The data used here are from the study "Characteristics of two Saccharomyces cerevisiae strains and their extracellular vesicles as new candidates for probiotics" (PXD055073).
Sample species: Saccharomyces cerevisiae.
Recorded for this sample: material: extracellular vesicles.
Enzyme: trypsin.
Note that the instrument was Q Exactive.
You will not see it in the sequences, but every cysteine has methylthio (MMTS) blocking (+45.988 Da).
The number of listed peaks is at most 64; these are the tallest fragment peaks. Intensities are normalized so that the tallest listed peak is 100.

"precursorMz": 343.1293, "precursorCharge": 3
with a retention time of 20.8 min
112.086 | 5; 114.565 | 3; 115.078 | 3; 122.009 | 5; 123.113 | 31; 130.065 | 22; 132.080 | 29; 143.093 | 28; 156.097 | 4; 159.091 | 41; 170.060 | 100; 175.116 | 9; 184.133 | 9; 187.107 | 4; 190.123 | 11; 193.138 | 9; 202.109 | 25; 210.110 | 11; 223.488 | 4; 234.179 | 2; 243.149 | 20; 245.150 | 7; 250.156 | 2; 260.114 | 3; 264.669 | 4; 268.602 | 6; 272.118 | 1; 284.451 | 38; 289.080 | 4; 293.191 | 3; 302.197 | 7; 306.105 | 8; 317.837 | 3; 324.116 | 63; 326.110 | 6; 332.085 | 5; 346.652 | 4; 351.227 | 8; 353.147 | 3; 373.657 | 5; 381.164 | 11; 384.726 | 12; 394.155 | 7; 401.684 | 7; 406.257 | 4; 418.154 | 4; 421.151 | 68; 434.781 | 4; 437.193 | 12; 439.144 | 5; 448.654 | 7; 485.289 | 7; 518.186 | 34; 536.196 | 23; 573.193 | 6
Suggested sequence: WCRPDCR (99%)
Mods: only the fixed ones
Calculated mass: 1026.3656 Da
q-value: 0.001
Neutral mass: 1026.366 Da
Stretches of unproven order: C6-R7
Peak annotations: 112.086 immonium R-NH3, 159.091 immonium W, 268.602 y4++, 306.105 y2-H2O, 324.116 y2, 346.652 y5++, 421.151 y6++, 439.144 y3, 518.186 y4-H2O, 536.196 y4